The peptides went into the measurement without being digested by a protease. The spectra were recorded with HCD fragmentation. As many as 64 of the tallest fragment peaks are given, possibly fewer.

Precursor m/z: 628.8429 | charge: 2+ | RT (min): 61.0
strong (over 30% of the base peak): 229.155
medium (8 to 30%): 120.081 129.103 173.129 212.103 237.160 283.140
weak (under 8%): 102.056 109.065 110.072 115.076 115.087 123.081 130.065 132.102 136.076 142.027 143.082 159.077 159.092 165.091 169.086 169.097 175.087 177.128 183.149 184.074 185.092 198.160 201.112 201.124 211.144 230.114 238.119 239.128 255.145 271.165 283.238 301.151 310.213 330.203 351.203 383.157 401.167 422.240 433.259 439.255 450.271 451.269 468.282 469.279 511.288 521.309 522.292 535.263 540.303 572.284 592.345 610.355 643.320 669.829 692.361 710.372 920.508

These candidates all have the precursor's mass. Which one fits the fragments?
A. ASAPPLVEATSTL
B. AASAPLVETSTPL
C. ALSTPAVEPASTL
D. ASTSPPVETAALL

(B)

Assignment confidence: confident
Labelled peaks: 132.102 = y1, 229.155 = y2, 330.203 = y3, 143.082 = b2, 230.114 = b3, 301.151 = b4, 511.288 = b6, 610.355 = b7, 211.144 = y2-H2O, 212.103 = b3-H2O, 283.140 = b4-H2O, 592.345 = b7-H2O, 115.087 = a2, 159.077 = internal AS, 169.097 = internal AP, 310.213 = internal PLV, 439.255 = internal PLVE, 540.303 = internal PLVET, 102.056 = immonium E